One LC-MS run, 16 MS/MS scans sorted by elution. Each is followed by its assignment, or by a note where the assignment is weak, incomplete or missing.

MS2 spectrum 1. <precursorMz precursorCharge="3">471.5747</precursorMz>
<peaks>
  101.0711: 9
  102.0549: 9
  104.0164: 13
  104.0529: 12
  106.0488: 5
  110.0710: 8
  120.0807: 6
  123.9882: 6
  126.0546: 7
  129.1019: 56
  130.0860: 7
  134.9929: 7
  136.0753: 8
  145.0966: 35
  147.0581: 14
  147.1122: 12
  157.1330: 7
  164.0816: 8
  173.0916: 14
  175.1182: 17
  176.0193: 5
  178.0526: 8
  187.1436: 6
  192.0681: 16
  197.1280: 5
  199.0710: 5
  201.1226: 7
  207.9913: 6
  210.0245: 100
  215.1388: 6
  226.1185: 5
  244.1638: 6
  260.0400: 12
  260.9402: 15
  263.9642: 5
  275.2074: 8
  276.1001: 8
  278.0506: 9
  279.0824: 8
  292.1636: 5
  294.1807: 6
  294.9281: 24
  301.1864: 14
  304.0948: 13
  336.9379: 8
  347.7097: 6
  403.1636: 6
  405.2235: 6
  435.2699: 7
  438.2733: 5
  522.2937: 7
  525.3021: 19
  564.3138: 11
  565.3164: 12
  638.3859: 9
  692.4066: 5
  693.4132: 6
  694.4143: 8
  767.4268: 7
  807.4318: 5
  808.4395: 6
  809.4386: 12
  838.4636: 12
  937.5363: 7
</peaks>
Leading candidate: TAC[+71.0371]EVAEISYKK
Est. probability: 90%
Neutral mass: 1411.702 Da
Marked peaks: imm E (102.0549), y1-H2O (129.1019), y1-NH3 (130.0860), imm Y (136.0753), a2 (145.0966), y1 (147.1122), b2 (173.0916), y2 (275.2074), y3 (438.2733), y4 (525.3021), y5 (638.3859), y6 (767.4268), y7 (838.4636), y8 (937.5363)

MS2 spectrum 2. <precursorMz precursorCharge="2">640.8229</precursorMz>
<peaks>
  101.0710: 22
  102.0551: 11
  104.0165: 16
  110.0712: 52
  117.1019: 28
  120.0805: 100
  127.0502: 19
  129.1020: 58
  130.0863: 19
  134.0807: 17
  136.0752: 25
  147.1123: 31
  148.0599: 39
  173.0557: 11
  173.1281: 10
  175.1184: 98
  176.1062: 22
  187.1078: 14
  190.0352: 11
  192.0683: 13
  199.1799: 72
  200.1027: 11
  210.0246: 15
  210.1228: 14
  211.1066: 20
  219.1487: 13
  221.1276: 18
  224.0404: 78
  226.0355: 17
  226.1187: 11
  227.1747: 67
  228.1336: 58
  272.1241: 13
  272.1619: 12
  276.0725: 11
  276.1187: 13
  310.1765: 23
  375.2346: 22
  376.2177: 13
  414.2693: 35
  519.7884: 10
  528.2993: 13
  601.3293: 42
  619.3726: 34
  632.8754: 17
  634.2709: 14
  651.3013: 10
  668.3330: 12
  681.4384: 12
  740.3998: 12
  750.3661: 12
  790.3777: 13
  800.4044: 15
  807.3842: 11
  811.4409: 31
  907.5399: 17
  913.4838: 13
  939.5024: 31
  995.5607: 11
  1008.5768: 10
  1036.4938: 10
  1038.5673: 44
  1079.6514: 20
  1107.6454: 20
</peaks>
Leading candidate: VQQAWHQVGVE
Est. probability: 90%
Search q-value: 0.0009
Neutral mass: 1279.631 Da
Marked peaks: imm Q (101.0710), imm E (102.0551), imm H (110.0712), y1 (148.0599), b2-H2O (210.1228), b2-NH3 (211.1066), b2 (228.1336), y6-NH3 (651.3013), y6 (668.3330), b6 (750.3661), y9-NH3 (1036.4938)

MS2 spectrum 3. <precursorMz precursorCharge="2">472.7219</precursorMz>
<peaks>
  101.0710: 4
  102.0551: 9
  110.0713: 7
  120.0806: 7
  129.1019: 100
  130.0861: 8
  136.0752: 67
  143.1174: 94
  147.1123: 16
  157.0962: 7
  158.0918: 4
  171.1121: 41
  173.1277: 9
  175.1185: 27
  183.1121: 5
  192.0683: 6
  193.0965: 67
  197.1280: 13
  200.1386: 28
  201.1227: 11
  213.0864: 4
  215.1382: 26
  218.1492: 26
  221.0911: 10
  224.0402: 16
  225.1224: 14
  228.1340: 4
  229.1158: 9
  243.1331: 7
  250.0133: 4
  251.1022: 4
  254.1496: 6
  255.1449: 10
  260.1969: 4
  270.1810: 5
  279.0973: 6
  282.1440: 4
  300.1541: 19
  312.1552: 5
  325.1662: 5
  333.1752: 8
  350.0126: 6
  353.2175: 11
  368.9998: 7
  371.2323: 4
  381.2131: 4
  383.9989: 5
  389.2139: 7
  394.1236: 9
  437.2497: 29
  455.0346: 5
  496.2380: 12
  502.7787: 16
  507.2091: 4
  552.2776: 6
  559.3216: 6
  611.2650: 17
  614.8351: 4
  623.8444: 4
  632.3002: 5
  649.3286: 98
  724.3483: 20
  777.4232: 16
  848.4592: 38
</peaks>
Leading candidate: GYLDYDAK
Est. probability: 99%
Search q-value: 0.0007
Neutral mass: 943.429 Da
Marked peaks: y1-H2O (129.1019), y1-NH3 (130.0861), imm Y (136.0752), y1 (147.1123), a2 (193.0965), y2-H2O (200.1386), y2-NH3 (201.1227), y2 (218.1492), b2 (221.0911), y3 (333.1752), internal DYD (394.1236), y4 (496.2380), internal LDYD (507.2091), y5 (611.2650), y6 (724.3483)

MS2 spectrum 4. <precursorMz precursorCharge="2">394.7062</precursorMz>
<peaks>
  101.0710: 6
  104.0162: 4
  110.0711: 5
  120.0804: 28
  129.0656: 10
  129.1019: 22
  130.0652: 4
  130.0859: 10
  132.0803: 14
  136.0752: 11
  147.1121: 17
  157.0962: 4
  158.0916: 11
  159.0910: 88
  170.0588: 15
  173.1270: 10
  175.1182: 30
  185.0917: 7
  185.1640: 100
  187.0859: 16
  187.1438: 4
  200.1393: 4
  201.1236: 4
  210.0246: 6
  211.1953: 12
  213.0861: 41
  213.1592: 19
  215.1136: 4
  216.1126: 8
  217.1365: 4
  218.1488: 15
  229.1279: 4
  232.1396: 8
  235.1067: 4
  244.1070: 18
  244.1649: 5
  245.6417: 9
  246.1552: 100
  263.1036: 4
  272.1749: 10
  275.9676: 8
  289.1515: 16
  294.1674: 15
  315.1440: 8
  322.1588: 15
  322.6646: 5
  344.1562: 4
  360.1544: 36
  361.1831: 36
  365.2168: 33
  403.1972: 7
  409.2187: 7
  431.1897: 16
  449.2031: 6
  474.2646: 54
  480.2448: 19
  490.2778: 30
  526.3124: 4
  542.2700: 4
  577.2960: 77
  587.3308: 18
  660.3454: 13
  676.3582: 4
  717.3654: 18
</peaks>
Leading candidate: AGWIDAR
Est. probability: 99%
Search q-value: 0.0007
Neutral mass: 787.398 Da
Marked peaks: a2 (101.0710), b2 (129.0656), y1-NH3 (158.0916), imm W (159.0910), y1 (175.1182), y2-NH3 (229.1279), y2 (246.1552), b3 (315.1440), y5-NH3(2+) (322.1588), y3-NH3 (344.1562), y3 (361.1831), y4 (474.2646), y5 (660.3454), y6 (717.3654)

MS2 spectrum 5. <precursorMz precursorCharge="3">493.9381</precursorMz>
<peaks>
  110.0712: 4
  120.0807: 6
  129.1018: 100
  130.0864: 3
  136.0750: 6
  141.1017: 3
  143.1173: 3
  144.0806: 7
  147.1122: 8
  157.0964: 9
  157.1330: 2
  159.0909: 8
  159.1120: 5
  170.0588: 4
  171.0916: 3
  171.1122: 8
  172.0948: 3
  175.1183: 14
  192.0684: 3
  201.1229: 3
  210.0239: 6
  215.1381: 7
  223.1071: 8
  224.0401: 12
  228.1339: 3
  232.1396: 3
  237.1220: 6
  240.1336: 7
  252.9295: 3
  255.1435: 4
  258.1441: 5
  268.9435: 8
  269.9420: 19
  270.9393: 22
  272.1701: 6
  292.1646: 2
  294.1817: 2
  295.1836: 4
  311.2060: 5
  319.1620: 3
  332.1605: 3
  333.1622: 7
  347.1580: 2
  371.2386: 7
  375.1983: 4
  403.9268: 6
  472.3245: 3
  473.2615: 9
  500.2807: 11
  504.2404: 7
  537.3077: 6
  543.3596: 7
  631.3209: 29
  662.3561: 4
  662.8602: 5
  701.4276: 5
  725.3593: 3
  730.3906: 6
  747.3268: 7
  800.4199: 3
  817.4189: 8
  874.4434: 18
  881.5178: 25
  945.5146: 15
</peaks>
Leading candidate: GVSYKPM[Oxidation]SAAALLR
Est. probability: 99%
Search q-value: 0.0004
Neutral mass: 1478.792 Da
Marked peaks: a2 (129.1018), imm Y (136.0750), b2 (157.0964), y1 (175.1183), y4 (472.3245), y9(2+) (473.2615), y10(2+) (537.3077), y5 (543.3596), y12(2+) (662.3561), y12(2+) M+1 (662.8602), y7 (701.4276), y9-CH4SO (881.5178), y9 (945.5146)

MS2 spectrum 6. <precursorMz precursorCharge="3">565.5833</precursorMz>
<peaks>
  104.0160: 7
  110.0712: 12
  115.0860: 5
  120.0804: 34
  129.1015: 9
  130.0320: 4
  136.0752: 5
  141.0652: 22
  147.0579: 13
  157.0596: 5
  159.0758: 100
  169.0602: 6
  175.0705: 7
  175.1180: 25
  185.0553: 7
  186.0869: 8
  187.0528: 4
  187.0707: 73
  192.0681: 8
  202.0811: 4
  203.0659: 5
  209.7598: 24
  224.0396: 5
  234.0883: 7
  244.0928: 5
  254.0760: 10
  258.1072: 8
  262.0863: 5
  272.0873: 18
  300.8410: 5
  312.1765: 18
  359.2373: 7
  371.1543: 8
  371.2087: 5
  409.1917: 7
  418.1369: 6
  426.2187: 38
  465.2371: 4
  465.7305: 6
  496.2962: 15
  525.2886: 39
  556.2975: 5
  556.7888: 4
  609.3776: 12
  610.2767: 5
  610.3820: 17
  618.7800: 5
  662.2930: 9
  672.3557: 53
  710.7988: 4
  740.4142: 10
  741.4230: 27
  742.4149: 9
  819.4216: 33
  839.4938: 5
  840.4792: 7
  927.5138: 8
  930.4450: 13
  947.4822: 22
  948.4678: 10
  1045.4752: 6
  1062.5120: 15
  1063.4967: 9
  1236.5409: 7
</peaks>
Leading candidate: DAANSC[+71.0371]DQFFVNHR
Est. probability: 90%
Neutral mass: 1693.728 Da
Marked peaks: imm H (110.0712), imm F (120.0804), a2 (159.0758), b2-H2O (169.0602), y1 (175.1180), internal AN (186.0869), b2 (187.0707), internal NS (202.0811), internal SC[+71.0371]-CO (234.0883), internal DQ (244.0928), b3 (258.1072), internal SC[+71.0371] (262.0863), y2 (312.1765), y3-NH3 (409.1917), internal C[+71.0371]DQ (418.1369), y3 (426.2187), y7-NH3(2+) (465.7305), y4 (525.2886), y9(2+) (618.7800), y10(2+) (662.2930), y5 (672.3557), y11-NH3(2+) (710.7988), y6 (819.4216), y7-NH3 (930.4450), y7 (947.4822), y8-NH3 (1045.4752), y8 (1062.5120)
Likely also present: DSSVMLHLAR (2+, m/z 564.79): b2 (203.0659), y3 (359.2373), y4 (496.2962), y5 (609.3776), y7 (839.4938)

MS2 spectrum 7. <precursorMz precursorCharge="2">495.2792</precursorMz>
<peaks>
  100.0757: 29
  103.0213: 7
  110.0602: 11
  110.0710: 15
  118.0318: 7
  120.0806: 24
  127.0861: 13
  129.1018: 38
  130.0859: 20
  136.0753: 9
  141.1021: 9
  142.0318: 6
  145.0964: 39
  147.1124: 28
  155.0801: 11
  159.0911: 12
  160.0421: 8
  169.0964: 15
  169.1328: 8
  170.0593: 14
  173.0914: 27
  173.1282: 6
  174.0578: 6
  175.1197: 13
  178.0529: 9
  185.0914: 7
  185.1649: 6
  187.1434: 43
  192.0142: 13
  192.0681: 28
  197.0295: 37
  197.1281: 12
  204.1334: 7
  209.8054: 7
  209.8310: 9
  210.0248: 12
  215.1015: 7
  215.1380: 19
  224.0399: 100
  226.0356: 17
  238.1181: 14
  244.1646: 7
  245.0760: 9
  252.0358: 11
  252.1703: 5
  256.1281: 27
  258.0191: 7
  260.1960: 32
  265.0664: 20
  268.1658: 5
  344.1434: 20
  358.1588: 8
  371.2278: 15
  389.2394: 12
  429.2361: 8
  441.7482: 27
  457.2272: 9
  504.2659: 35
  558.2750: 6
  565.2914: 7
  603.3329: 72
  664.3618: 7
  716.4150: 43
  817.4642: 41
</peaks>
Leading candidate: ATTLVDELK
Est. probability: 99%
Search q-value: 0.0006
Neutral mass: 988.544 Da
Marked peaks: y1-H2O (129.1018), y1-NH3 (130.0859), a2 (145.0964), y1 (147.1124), b2-H2O (155.0801), b2 (173.0914), b3-H2O (256.1281), y2 (260.1960), internal VDE (344.1434), internal DEL (358.1588), y3-H2O (371.2278), y3 (389.2394), internal TLVD (429.2361), internal LVDE (457.2272), y4 (504.2659), y5 (603.3329), y6 (716.4150), y7 (817.4642)

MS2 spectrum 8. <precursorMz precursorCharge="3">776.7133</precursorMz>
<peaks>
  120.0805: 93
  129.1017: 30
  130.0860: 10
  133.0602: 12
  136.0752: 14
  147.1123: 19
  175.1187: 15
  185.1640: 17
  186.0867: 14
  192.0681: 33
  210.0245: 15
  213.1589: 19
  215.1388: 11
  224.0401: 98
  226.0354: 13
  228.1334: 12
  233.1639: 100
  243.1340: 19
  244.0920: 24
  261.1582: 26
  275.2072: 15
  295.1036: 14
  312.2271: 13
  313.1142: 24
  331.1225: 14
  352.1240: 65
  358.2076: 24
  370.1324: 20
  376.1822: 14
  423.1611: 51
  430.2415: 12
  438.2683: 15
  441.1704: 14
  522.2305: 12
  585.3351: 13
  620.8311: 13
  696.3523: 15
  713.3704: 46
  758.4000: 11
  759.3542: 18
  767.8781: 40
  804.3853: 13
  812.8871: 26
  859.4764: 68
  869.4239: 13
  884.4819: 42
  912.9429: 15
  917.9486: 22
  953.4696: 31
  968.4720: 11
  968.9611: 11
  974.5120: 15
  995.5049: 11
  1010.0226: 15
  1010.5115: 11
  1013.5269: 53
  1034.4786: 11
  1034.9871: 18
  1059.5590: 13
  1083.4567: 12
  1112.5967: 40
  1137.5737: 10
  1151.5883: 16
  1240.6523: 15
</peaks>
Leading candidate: FIDQSISANTNYDPTRFPGGK
Est. probability: 99%
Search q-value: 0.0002
Neutral mass: 2327.118 Da
Marked peaks: imm F (120.0805), y1-H2O (129.1017), y1-NH3 (130.0860), imm Y (136.0752), y1 (147.1123), a2 (233.1639), b2 (261.1582), internal DQS-H2O (313.1142), internal DQS (331.1225), y4 (358.2076), b3 (376.1822), y8(2+) (430.2415), y15(2+) (812.8871), y8 (859.4764), y16(2+) (869.4239), y17(2+) (912.9429), y18-NH3(2+) (968.4720), y9 (974.5120), b18(2+) (1034.4786), b18(2+) M+1 (1034.9871), y10 (1137.5737)

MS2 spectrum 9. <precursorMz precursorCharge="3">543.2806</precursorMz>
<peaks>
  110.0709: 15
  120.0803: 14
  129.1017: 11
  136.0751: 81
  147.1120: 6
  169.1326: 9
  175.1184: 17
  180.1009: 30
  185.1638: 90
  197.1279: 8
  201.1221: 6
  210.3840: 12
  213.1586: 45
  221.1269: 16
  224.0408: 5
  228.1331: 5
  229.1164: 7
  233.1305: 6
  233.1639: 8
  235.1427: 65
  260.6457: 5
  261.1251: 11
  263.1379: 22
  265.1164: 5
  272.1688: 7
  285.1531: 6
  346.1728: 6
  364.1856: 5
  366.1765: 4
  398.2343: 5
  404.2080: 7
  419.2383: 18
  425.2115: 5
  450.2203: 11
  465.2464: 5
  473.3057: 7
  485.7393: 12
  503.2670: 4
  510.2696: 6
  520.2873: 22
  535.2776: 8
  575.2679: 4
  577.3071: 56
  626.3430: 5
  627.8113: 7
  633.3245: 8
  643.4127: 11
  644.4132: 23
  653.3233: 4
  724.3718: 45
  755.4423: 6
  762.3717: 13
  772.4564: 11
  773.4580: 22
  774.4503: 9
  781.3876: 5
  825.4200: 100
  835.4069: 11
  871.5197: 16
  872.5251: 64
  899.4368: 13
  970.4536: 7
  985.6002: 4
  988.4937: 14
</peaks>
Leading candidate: LM[Oxidation]LANGLHEVDFPR
Est. probability: 90%
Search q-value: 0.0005
Neutral mass: 1626.820 Da
Marked peaks: imm H (110.0709), imm F (120.0803), y1 (175.1184), b2-CH4SO (197.1279), a2 (233.1305), b2 (261.1251), y2 (272.1688), y3 (419.2383), b8-NH3(2+) (425.2115), y7(2+) (450.2203), y9(2+) (535.2776), y11(2+) (627.8113), y5 (633.3245), y6 (762.3717), y7 (899.4368)

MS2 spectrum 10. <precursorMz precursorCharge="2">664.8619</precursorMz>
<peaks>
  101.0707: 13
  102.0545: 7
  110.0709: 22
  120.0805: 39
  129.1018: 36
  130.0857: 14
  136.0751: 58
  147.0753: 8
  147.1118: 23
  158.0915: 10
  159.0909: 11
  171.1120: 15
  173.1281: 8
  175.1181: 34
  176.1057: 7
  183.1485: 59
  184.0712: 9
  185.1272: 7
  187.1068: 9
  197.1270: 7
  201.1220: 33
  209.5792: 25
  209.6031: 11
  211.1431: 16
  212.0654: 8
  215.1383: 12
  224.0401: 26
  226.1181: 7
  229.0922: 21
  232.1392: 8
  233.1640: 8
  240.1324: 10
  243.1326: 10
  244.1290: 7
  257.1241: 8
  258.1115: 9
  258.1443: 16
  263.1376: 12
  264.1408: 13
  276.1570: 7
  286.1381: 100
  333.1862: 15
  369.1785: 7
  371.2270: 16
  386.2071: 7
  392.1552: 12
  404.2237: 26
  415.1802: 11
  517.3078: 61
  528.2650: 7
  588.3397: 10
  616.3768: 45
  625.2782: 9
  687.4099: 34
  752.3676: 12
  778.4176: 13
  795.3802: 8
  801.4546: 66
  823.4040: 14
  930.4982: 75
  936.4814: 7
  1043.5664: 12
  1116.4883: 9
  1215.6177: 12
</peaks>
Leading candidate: LGDIENAVLATGR
Est. probability: 99%
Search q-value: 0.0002
Neutral mass: 1327.709 Da
Marked peaks: imm E (102.0545), y1-NH3 (158.0915), b2 (171.1120), y1 (175.1181), internal LA (185.1272), internal IE-CO (215.1383), y2 (232.1392), internal IE (243.1326), a3 (258.1443), b3 (286.1381), y3 (333.1862), y4 (404.2237), internal GDIE (415.1802), y5 (517.3078), b5 (528.2650), y6 (616.3768), b6-NH3 (625.2782), y7 (687.4099), b8-NH3 (795.3802), y8 (801.4546), y9 (930.4982), y12 (1215.6177)

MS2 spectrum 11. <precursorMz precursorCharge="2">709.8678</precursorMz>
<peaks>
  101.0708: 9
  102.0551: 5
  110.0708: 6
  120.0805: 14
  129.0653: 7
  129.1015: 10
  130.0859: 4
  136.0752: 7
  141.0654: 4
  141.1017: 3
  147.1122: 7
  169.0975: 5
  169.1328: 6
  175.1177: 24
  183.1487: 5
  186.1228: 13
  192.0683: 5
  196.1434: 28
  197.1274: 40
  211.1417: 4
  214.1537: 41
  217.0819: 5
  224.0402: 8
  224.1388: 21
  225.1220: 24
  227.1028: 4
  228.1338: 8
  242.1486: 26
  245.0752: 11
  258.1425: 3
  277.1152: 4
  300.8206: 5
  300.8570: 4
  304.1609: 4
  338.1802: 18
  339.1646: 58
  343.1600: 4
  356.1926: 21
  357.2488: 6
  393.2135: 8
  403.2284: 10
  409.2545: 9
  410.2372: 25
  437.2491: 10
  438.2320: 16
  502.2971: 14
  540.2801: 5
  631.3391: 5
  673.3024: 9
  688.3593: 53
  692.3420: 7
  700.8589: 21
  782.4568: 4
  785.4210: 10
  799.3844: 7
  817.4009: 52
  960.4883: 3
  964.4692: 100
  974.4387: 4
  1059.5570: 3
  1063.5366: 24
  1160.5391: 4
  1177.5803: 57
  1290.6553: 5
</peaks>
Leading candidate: QLNVFEGEVVER
Est. probability: 99%
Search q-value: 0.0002
Neutral mass: 1417.721 Da
Marked peaks: a1 (101.0708), imm E (102.0551), imm F (120.0805), y1 (175.1177), a2 (214.1537), b2-H2O (224.1388), b2-NH3 (225.1220), internal LN (228.1338), b2 (242.1486), internal FE (277.1152), y2 (304.1609), b3-H2O (338.1802), b3-NH3 (339.1646), b3 (356.1926), y3 (403.2284), b4-H2O (437.2491), b4-NH3 (438.2320), y4 (502.2971), y5 (631.3391), y6 (688.3593), prec-H2O(2+) (700.8589), y7-H2O (799.3844), y7 (817.4009), y8 (964.4692), y9 (1063.5366), y10 (1177.5803), y11 (1290.6553)

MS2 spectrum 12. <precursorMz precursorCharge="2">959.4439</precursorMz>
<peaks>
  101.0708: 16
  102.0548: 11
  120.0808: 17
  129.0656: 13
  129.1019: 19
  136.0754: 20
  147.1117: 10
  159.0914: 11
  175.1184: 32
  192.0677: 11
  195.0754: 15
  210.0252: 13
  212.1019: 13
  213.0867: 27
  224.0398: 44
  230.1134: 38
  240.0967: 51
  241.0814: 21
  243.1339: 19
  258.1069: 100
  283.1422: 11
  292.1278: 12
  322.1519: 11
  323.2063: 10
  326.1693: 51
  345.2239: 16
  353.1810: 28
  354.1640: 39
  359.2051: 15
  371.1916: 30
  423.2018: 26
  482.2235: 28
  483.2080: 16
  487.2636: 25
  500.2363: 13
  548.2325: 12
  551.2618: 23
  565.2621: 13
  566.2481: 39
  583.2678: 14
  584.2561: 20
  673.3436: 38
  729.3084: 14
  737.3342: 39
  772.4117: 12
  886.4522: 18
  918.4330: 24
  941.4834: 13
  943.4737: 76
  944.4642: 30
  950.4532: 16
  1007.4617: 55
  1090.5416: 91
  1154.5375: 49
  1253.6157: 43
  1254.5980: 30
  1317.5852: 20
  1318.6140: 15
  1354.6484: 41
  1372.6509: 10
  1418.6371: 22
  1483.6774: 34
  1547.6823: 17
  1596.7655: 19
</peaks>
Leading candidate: QEIETYFGNVWQTM[Oxidation]R
Est. probability: 99%
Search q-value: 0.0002
Neutral mass: 1916.873 Da
Marked peaks: a1 (101.0708), imm E (102.0548), imm F (120.0808), imm Y (136.0754), imm W (159.0914), y1 (175.1184), a2 (230.1134), b2-H2O (240.0967), b2-NH3 (241.0814), internal EI (243.1339), b2 (258.1069), y2 (322.1519), b3-H2O (353.1810), b3-NH3 (354.1640), y3-CH4SO (359.2051), b3 (371.1916), y3 (423.2018), b4-H2O (482.2235), b4-NH3 (483.2080), y4-CH4SO (487.2636), b4 (500.2363), y4 (551.2618), b5-H2O (583.2678), b5-NH3 (584.2561), y5 (737.3342), y6-CH4SO (772.4117), y7-CH4SO (886.4522), y8-CH4SO (943.4737), y7 (950.4532), y8 (1007.4617), y9-CH4SO (1090.5416), y9 (1154.5375), y10 (1317.5852), y11-CH4SO (1354.6484), y11 (1418.6371), y12 (1547.6823), y13-CH4SO (1596.7655)

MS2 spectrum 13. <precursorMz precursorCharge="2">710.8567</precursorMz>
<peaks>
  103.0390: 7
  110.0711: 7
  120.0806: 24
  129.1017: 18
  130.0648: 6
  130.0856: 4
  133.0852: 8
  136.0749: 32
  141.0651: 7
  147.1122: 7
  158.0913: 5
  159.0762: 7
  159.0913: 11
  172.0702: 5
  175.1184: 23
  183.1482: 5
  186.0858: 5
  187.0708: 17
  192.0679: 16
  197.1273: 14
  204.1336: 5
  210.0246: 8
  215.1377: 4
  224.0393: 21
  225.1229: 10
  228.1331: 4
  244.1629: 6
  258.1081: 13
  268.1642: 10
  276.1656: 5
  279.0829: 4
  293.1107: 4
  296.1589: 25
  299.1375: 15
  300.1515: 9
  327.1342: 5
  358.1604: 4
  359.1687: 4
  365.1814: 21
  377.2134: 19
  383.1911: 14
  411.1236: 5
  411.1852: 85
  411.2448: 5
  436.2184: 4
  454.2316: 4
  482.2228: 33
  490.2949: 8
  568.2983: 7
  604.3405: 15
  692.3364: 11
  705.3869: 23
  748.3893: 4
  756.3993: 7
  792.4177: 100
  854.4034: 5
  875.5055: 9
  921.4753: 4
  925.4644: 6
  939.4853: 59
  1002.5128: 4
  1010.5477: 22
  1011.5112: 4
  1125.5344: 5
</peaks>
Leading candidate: [Gln->pyro-Glu]-QLADAFSTNITTR
Est. probability: 99%
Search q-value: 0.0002
Neutral mass: 1419.699 Da
Marked peaks: imm F (120.0806), y1-NH3 (158.0913), internal AD-CO (159.0762), y1 (175.1184), internal AD (187.0708), a2 (197.1273), internal IT (215.1377), b2 (225.1229), internal NI (228.1331), internal ADA (258.1081), a3 (268.1642), y2 (276.1656), b3 (296.1589), internal LAD (300.1515), y3 (377.2134), a4 (383.1911), b4 (411.1852), b5 (482.2228), y4 (490.2949), y5 (604.3405), y6 (705.3869), y7 (792.4177), y8-H2O (921.4753), y8 (939.4853)

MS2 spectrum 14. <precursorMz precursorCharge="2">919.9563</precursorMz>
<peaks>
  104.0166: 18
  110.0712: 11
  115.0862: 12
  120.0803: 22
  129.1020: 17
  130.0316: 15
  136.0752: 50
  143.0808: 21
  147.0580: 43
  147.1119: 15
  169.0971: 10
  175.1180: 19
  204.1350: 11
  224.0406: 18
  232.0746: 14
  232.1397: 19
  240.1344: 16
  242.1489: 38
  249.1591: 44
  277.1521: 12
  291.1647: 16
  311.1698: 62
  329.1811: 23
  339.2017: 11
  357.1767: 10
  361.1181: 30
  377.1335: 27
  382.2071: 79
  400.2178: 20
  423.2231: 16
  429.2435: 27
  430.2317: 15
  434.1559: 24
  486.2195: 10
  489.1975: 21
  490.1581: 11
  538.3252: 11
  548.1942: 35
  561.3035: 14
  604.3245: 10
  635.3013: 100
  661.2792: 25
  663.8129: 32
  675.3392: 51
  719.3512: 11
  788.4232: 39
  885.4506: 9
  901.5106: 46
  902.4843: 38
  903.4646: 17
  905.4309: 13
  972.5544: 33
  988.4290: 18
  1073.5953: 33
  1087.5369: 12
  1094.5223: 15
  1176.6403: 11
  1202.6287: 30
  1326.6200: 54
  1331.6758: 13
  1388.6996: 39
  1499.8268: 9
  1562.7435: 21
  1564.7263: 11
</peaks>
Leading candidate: YIC[+71.0371]GEETALINSLEGR
Est. probability: 90%
Neutral mass: 1837.898 Da
Marked peaks: imm Y (136.0752), y1 (175.1180), y2 (232.1397), a2 (249.1591), b2 (277.1521), internal C[+71.0371]GE (361.1181), internal C[+71.0371]GEE (490.1581), y5 (561.3035), y6 (675.3392), y7 (788.4232), y8 (901.5106), y9 (972.5544), y10 (1073.5953), y11 (1202.6287), y12 (1331.6758), y13 (1388.6996), y14 (1562.7435)

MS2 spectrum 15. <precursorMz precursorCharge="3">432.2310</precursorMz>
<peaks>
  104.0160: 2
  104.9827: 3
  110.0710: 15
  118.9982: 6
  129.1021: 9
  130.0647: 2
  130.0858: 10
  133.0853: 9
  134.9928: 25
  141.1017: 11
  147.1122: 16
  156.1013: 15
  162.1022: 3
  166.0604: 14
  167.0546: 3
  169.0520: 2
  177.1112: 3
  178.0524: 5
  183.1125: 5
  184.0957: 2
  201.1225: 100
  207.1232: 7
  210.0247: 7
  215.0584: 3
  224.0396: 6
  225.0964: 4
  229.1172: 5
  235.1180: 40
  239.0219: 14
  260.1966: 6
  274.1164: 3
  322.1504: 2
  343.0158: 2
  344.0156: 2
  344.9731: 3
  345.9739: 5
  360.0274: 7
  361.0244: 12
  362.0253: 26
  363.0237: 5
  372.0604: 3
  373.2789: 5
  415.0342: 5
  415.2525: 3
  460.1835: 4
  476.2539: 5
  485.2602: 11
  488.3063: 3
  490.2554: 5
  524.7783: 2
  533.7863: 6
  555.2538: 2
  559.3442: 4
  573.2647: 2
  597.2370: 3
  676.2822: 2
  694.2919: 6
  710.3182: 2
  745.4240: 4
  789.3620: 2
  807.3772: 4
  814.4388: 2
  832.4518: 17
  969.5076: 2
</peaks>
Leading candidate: DIPHSWADLLK
Est. probability: 99%
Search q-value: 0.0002
Neutral mass: 1293.671 Da
Marked peaks: imm H (110.0710), y1-H2O (129.1021), y1-NH3 (130.0858), y1 (147.1122), a2 (201.1225), internal PH-CO (207.1232), internal HS (225.0964), b2 (229.1172), internal PH (235.1180), y2 (260.1966), internal SW (274.1164), internal PHS (322.1504), y3 (373.2789), internal SWAD (460.1835), y8-H2O(2+) (476.2539), y8(2+) (485.2602), y4 (488.3063), y9-H2O(2+) (524.7783), y9(2+) (533.7863), y5 (559.3442), internal PHSWAD (694.2919), y6 (745.4240), b7-H2O (789.3620), b7 (807.3772), y7-H2O (814.4388), y7 (832.4518), y8 (969.5076)

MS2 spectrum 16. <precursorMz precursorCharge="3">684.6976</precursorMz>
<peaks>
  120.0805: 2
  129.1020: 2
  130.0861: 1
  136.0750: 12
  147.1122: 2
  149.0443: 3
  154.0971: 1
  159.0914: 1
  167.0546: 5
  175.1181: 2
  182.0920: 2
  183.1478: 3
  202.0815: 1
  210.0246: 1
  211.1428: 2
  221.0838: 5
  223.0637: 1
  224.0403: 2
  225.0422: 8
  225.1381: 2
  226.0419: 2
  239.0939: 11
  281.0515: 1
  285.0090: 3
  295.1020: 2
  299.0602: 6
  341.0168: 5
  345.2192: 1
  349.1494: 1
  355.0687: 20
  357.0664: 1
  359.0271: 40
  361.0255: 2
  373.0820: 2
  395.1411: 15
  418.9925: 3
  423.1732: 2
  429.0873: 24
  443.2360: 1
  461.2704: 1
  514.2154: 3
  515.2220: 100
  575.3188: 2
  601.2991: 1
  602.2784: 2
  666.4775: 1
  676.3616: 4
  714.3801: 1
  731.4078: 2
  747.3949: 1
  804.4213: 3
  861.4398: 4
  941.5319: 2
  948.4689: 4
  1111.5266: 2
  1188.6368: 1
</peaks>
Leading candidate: VGISFNLPLYSGGATNSQVK
Est. probability: 45%
Lower-ranked matches: VGLSFNLPLYSGGATNSQVK (45%)
Neutral mass: 2051.071 Da
Marked peaks for the leading candidate: imm F (120.0805), a2 (129.1020), y1-NH3 (130.0861), imm Y (136.0750), y1 (147.1122), y4 (461.2704), y5 (575.3188), b6-NH3 (601.2991), y6 (676.3616), b7-NH3 (714.3801), b7 (731.4078), y7 (747.3949), y8 (804.4213), y9 (861.4398), b9 (941.5319), y10 (948.4689), y11 (1111.5266)

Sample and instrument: Digestion enzyme: trypsin. Which instrument? Q Exactive HF.